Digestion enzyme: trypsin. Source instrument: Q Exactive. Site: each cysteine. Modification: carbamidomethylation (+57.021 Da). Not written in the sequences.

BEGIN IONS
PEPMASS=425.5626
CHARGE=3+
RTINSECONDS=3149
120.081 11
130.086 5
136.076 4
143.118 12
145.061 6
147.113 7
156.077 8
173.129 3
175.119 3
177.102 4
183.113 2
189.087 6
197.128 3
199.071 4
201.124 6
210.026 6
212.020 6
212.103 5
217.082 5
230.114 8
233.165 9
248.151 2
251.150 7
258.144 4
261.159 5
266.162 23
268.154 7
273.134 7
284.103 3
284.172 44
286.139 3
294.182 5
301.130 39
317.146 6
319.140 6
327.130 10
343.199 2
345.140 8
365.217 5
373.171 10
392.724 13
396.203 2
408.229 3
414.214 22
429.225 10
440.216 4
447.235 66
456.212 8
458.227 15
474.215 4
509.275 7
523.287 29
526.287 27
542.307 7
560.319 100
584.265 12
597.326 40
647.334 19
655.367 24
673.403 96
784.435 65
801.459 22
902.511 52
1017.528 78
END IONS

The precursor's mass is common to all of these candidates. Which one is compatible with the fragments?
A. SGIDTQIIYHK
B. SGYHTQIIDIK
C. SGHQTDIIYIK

A

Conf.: 99%
Fragment matches: y1 at 147.113 | y2 at 284.172 | y3 at 447.235 | y4 at 560.319 | y5 at 673.403 | y6 at 801.459 | y7 at 902.511 | y8 at 1017.528 | y8++ at 509.275 | b2 at 145.061 | b3 at 258.144 | b4 at 373.171 | b5 at 474.215 | y1-NH3 at 130.086 | y2-H2O at 266.162 | y3-H2O at 429.225 | y4-H2O at 542.307 | y6-NH3 at 784.435 | y6-NH3++ at 392.724 | b5-H2O at 456.212 | b6-H2O at 584.265 | DT-CO internal at 189.087 | DT-H2O internal at 199.071 | TQ-H2O internal at 212.103 | DT internal at 217.082 | TQ internal at 230.114 | YH-CO internal at 273.134 | GID internal at 286.139 | YH internal at 301.130 | DTQ-H2O internal at 327.130 | TQI internal at 343.199 | DTQ internal at 345.140 | IYH internal at 414.214 | IDTQ internal at 458.227 | immonium Y at 136.076